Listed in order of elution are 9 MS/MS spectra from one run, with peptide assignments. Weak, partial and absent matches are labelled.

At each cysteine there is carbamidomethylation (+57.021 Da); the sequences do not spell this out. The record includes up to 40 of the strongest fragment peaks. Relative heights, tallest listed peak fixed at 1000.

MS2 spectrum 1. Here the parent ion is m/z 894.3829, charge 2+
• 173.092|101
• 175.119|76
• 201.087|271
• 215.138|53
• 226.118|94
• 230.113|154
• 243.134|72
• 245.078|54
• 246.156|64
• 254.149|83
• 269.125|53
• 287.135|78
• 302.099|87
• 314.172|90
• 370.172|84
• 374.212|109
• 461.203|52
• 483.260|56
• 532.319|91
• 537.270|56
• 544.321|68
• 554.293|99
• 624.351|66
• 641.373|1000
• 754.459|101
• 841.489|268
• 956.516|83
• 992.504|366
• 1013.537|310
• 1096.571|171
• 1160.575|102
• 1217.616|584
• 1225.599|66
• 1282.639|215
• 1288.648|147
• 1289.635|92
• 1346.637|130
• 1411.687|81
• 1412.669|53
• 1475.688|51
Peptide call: DEGYVEDFSVQEEGGK
Match confidence: possible, 60%
Close rivals: none found
Measured neutral mass: 1786.751 Da
Interpreted peaks:
ion	m/z
b3+	302.099
b2+	245.078
Probably mixed in: AEIEGEM[+15.9949]GDSLPGLQAR [z=2] - y1+ 175.119, b2+ 201.087, y2+ 246.156, b3+ 314.172, y3+ 374.212, y5+ 544.321, y6+ 641.373, y7+ 754.459, y8+ 841.489, y9+ 956.516, y10+ 1013.537, y11+ 1160.575, y13+ 1346.637, y14+ 1475.688

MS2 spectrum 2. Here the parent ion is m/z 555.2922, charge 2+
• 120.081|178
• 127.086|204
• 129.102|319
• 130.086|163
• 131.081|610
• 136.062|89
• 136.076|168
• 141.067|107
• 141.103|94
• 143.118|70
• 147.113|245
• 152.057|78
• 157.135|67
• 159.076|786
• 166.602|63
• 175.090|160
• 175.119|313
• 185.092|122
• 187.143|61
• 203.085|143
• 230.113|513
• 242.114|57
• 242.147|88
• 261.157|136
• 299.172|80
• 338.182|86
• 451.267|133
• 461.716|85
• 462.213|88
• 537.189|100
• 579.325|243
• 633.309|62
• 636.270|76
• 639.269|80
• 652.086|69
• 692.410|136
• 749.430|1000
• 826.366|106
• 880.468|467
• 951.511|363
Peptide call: SAAMGLQLYR
Match confidence: confident, 99%
Close rivals: none found
Modified residues: none
Molecular formula: C48H80N14O14S
Backbone bonds with an ion: 8 of 9
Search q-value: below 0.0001
Source protein: Imidazole glycerol phosphate synthase subunit HisH (hisH, Q1LIB0)
Measured neutral mass: 1108.570 Da
Interpreted peaks:
ion	m/z
y6+	749.430
b2+	159.076
a2+	131.081
b3+	230.113
y7+	880.468
y8+	951.511
y1+	175.119
y4+	579.325
imm. Y	136.076
internal AM-CO	175.090
internal AM	203.085
y5+	692.410
y3+	451.267
b2-H2O+	141.067
y2+	338.182
internal GLQ	299.172

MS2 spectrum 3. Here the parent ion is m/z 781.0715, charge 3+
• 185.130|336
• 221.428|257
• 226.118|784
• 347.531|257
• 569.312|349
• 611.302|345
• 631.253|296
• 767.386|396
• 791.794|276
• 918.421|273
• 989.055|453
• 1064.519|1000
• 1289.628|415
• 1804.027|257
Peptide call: QLAAGQPLTATPQPEAGVTYAEK
Match confidence: possible, 60%
Close rivals: none found
Measured neutral mass: 2340.193 Da
Interpreted peaks:
ion	m/z
y10+	1064.519
internal QP	226.118
y12+	1289.628
y7+	767.386
b6+	569.312
y5+	611.302

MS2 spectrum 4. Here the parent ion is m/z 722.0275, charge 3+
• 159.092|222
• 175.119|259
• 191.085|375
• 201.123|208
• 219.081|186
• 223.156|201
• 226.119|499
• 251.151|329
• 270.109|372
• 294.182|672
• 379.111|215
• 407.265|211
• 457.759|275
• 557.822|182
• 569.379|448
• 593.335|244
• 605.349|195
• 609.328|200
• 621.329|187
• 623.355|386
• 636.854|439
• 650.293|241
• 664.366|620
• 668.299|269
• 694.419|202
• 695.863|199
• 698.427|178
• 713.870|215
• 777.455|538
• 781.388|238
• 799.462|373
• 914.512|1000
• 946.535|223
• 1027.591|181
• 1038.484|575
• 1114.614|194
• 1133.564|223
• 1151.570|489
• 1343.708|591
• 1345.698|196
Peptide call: M[+15.9949]ACVTNKPWNFTEPLLAR
Match confidence: probable, 90%
Close rivals: none found
Modified residues: oxidation on M1
Molecular formula: C96H150N26O27S2
Backbone bonds with an ion: 8 of 17
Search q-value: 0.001
Source protein: Phosphoglycolate phosphatase (cbbZ2, Q1LIH7)
Measured neutral mass: 2163.061 Da
Interpreted peaks:
ion	m/z
y11+	1343.708
y5+	569.379
a2+	191.085
y7+	799.462
y1+	175.119
y8+	946.535
imm. W	159.092
b3+	379.111
b2+	219.081
y6+	698.427

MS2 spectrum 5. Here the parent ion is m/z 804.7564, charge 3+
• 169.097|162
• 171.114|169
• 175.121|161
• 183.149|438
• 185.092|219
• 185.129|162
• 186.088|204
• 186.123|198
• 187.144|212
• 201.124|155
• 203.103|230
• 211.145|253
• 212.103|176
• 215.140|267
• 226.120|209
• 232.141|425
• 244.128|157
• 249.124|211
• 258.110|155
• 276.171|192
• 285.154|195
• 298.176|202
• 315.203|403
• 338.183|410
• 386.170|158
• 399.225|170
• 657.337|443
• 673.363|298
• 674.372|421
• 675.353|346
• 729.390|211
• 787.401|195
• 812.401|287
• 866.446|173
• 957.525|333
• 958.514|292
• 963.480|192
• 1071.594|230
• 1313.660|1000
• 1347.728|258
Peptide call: TTLTLAQADALPQYLHGLSADGR
Match confidence: probable, 90%
Close rivals: none found
Modified residues: none
Molecular formula: C105H170N30O35
Backbone bonds with an ion: 6 of 22
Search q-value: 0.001
Source protein: Threonylcarbamoyl-AMP synthase (Rmet_0507, Q1LR33)
Measured neutral mass: 2411.247 Da
Interpreted peaks:
ion	m/z
y12+	1313.660
y12++	657.337
y2+	232.141
y7+	675.353
y8+	812.401
b2+	203.103
b2-H2O+	185.092
b3-H2O+	298.176
b4-H2O+	399.225
y1+	175.121
internal AQAD	386.170
internal ADA	258.110

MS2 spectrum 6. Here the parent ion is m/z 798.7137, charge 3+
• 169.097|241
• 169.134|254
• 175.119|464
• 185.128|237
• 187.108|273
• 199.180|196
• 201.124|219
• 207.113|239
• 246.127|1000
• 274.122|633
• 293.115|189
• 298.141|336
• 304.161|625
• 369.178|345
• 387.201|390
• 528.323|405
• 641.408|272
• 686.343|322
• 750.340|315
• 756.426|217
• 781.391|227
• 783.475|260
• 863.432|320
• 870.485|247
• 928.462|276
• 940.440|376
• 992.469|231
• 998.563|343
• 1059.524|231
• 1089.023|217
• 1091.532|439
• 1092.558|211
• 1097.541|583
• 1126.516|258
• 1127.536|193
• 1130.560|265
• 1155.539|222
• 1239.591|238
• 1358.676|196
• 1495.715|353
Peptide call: VKAEPDNADWIYELAM[+15.9949]LDER
Match confidence: probable, 90%
Close rivals: none found
Modified residues: oxidation on M16
Molecular formula: C105H160N26O36S
Backbone bonds with an ion: 8 of 19
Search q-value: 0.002
Source protein: Tetratricopeptide TPR_2 repeat protein (Rmet_0292, Q1LRP8)
Measured neutral mass: 2393.119 Da
Interpreted peaks:
ion	m/z
y2+	304.161
y1+	175.119
y9-CH4SO+	1091.532
b9+	940.440
b7-NH3++	369.178
internal AEP	298.141
y6-CH4SO+	686.343
y7+	863.432
y6+	750.340
b10+	1126.516
b11+	1239.591
y8+	992.469
y9+	1155.539

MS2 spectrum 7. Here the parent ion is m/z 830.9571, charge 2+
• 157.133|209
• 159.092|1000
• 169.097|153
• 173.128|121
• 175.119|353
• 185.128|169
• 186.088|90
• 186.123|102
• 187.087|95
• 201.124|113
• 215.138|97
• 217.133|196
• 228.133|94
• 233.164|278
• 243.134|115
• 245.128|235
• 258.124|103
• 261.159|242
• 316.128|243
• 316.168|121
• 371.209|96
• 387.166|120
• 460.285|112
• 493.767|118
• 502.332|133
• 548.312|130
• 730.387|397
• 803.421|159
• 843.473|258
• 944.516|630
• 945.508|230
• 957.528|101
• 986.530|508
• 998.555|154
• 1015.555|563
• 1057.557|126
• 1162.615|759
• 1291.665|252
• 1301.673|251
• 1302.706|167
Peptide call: FIVPFAPGGVTDLTAR
Match confidence: probable, 90%
Close rivals: none found
Modified residues: none
Molecular formula: C78H121N19O21
Backbone bonds with an ion: 6 of 15
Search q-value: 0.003
Source protein: Extra-cytoplasmic solute receptor (bugT, Q1LGR7)
Measured neutral mass: 1659.900 Da
Interpreted peaks:
ion	m/z
y10+	986.530
y1+	175.119
a2+	233.164
y13+	1301.673
b2+	261.159
y11+	1057.557
y10++	493.767
y4+	460.285
Probably mixed in: LAWEFATILNQEAR [z=2] - b2+ 185.128, b3+ 371.209, y6+ 730.387, y8+ 944.516, y9+ 1015.555, y10+ 1162.615, y11+ 1291.665

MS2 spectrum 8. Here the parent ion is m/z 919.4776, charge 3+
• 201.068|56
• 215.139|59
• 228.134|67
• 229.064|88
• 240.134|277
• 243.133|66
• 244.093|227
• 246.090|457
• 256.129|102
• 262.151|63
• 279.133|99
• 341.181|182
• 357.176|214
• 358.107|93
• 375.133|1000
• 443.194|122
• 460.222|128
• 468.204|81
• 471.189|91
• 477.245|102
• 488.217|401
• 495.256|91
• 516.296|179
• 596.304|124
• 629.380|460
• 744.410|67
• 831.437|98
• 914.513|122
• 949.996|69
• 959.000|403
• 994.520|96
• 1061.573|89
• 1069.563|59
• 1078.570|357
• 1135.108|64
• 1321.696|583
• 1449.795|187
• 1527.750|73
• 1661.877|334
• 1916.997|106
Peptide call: MNEIIPAAPGTPDKPYFGIDIPLMR
Match confidence: confident, 99%
Close rivals: none found
Modified residues: none
Molecular formula: C126H198N30O35S2
Backbone bonds with an ion: 13 of 24
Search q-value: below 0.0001
Source protein: Thioesterase domain-containing protein (Rmet_0167, Q1LS23)
Measured neutral mass: 2755.411 Da
Interpreted peaks:
ion	m/z
b3+	375.133
y11+	1321.696
y5+	629.380
b2+	246.090
y17++	959.000
b4+	488.217
y20++	1078.570
y14+	1661.877
internal PAA	240.134
internal NE	244.093
internal NEI	357.176
y12+	1449.795
internal PDK	341.181
y4+	516.296
a4+	460.222
internal PGTPDK	596.304
y8+	914.513
y17+	1916.997
internal PGT	256.129
y14++	831.437
b3-NH3+	358.107
b4-NH3+	471.189
internal PAAPGT	495.256
y9+	1061.573
b2-NH3+	229.064
y17-H2O++	949.996
y6+	744.410
internal EI	243.133
y21++	1135.108
y20-H2O++	1069.563
internal EI-CO	215.139

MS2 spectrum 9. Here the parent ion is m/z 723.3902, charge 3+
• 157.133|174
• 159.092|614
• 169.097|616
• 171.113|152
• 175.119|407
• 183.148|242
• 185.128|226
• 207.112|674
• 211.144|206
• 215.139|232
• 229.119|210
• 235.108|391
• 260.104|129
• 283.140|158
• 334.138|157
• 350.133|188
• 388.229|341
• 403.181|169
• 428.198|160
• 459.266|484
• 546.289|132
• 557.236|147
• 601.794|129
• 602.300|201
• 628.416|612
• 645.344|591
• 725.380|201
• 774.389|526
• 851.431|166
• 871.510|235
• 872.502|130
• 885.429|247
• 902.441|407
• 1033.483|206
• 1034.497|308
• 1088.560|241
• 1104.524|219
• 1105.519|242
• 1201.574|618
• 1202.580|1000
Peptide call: LEPGQTLLDIGCGWGALVLR
Match confidence: possible, 60%
Close rivals: none found
Measured neutral mass: 2167.149 Da
Interpreted peaks:
ion	m/z
imm. W	159.092
y6+	628.416
y1+	175.119
y10+	1088.560
y8+	871.510
a2+	215.139
Probably mixed in: AYADFVLALPAMQEWAAAAR [z=3] - b2+ 235.108, y4+ 388.229, y5+ 459.266, y6+ 645.344, y7+ 774.389, b8+ 851.431, y9+ 1033.483, y10+ 1104.524, y11+ 1201.574

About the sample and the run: Sample: Cupriavidus metallidurans CH34. Cupriavidus metallidurans CH34 and its plasmid-free derivative AE104 were challenged with a toxic metal mix or starved of metals with EDTA and compared with untreated controls. Label-free bottom-up proteomics measured the proteome changes after 3 hours (1.5 cell duplications), in soluble and membrane fractions. Digestion enzyme: trypsin. Mass spectrometer: Orbitrap Exploris 480. Fragmentation method: HCD.